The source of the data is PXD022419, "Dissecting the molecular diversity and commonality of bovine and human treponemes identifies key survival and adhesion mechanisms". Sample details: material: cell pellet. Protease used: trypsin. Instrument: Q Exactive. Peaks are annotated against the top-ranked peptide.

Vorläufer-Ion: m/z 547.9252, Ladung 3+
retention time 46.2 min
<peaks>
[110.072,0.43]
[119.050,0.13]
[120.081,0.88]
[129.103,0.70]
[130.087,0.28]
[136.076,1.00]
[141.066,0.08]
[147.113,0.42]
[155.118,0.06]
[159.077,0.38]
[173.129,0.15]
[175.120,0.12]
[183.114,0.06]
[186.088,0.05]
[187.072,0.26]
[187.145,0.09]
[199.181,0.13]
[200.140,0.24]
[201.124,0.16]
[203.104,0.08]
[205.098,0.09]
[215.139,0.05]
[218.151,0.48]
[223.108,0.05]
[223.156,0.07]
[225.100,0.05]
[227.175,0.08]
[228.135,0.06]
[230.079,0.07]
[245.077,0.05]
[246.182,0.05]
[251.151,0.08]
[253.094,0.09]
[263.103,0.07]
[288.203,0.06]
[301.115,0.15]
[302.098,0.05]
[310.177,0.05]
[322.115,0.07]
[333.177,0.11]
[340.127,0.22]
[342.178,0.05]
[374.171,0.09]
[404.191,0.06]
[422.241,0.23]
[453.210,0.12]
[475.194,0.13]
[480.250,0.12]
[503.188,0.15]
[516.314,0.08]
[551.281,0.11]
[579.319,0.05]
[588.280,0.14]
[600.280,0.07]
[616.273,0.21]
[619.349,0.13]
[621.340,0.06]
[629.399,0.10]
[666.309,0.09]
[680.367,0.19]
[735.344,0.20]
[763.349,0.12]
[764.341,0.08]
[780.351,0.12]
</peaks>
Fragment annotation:
  147.113 y_1
  218.151 y_2
  183.114 y_3++
  422.241 y_4
  551.281 y_5
  666.309 y_6
  780.351 y_7
  503.188 b_4
  616.273 b_5
  763.349 b_6
  129.103 y_1-H2O
  130.087 y_1-NH3
  200.140 y_2-H2O
  201.124 y_2-NH3
  223.108 a_2
  475.194 a_4
  588.280 a_5
  735.344 a_6
  159.077 int EG-CO
  187.072 int EG
  205.098 int GF
  223.156 int HL-CO
  225.100 int DH-CO
  230.079 int ND
  245.077 int DE
  251.151 int HL
  253.094 int DH
  302.098 int DEG
  322.115 int SDH-H2O
  340.127 int SDH
  453.210 int SDHL
  110.072 imm(H)
  120.081 imm(F)
  136.076 imm(Y)
Candidates, best first:
  YSDHLFVNDEGFAK (high, 99%)
Formula: C75H104N18O24; Share of listed intensity explained: 75%; Bond coverage: 10 of 13; Stretches of unproven order: Y1-H4